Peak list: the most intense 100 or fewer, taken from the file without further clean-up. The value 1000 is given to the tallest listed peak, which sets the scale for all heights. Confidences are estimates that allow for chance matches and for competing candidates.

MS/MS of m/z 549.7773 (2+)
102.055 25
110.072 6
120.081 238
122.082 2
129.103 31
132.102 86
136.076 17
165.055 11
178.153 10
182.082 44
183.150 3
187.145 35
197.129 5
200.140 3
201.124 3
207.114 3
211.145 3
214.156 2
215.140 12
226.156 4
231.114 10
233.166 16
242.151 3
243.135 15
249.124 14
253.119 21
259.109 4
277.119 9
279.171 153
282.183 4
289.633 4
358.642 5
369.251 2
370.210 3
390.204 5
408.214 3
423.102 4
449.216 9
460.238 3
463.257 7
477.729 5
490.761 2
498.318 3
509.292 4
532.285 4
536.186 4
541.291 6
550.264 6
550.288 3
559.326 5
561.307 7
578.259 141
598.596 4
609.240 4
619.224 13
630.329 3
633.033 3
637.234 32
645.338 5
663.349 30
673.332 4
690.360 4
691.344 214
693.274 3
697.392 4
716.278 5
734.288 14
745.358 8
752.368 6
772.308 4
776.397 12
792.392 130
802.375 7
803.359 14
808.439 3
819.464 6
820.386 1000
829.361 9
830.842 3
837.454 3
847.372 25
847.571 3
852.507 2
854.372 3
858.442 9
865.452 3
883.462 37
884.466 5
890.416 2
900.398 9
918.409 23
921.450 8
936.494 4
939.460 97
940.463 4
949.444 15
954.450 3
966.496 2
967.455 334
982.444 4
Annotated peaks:
y1 132.102
y2 279.171
y3 408.214
b3 449.216
b4 578.259
b4 2+ 289.633
b5 691.344
b6 820.386
b7 967.455
y3-H2O 390.204
b5-H2O 673.332
b6-H2O 802.375
b6-NH3 803.359
b7-H2O 949.444
a4 550.264
a5 663.349
a6 792.392
a7 939.460
internal EI-CO 215.140
internal EI 243.135
internal EF-CO 249.124
internal EF-H2O 259.109
internal EF 277.119
Imm-E 102.055
Imm-F 120.081
Imm-Y 136.076
a7 13C 940.463
Rank 1: REYEIEFI (strong, 95%)
Precursor mass error: +0.7 ppm; Intensity explained: 82%; Backbone bonds with an ion: 5 of 7; Protein match: Protein O-GlcNAcase (OGA, O60502); Observed mass: 1097.540 Da

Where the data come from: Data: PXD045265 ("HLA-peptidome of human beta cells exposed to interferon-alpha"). The sample is from Homo sapiens. Immunopeptidomics of the human ECN90 beta-cell line, resting or exposed to interferon-alpha, to see how the cytokine changes the HLA class I peptide repertoire. Only interferon-alpha-treated runs are present in this subset, with biological replicates split into odd and even HPLC fractions. The sample: strain: ECN90 beta-cell line; material: pancreatic beta cells; treatment: interferon-alpha; fraction: even HPLC fractions pool. The spectra come from peptides that were not subjected to protease digestion. Run on Q Exactive HF.